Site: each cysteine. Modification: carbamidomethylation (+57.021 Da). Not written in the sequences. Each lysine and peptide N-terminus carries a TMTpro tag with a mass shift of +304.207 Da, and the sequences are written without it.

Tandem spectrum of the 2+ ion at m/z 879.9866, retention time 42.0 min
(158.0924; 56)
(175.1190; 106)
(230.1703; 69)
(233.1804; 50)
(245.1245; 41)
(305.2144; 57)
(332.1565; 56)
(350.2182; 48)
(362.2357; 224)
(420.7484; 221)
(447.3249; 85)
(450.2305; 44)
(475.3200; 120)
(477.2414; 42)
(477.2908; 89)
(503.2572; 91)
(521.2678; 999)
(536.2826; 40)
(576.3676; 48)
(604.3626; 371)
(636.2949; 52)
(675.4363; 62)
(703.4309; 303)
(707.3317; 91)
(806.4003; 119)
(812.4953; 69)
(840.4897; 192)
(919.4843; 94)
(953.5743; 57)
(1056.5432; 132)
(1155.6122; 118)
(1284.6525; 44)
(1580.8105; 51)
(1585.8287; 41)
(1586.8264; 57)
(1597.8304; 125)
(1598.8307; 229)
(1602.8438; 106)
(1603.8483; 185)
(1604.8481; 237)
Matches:
1) GIEVHIVADATSSR [very strong, 99%]
Modified residues: only the fixed ones | Formula: C69[13C]7H128N20[15N]2O25 | Calculated mass: 1757.9597 Da | Precursor error: -0.6 ppm | Intensity explained: 70% | Backbone bonds with an ion: 11 of 13 | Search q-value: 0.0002 | Neutral mass: 1757.959 Da | Order taken from the database: T11-S13
Interpreted peaks: y5+ = 521.2678, b3+ = 604.3626, b4+ = 703.4309, b1+ = 362.2357, b5+ = 840.4897, y10+ = 1056.5432, b2+ = 475.3200, y8+ = 806.4003, y11+ = 1155.6122, y1+ = 175.1190, y9+ = 919.4843, y5-H2O+ = 503.2572, y7+ = 707.3317, a2+ = 447.3249, a5+ = 812.4953, a4+ = 675.4363, b6+ = 953.5743, tag ion = 305.2144, y3-NH3+ = 332.1565, y1-NH3+ = 158.0924, y6+ = 636.2949, internal VHI = 350.2182, a3+ = 576.3676, y4+ = 450.2305, y12+ = 1284.6525, y2-NH3+ = 245.1245

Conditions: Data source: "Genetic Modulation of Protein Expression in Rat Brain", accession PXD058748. Source organism: Rattus norvegicus. Experimental condition: material: whole brain. Digestion of the proteins employed trypsin. The mass spectrometer used was Orbitrap Fusion, with HCD as the fragmentation method.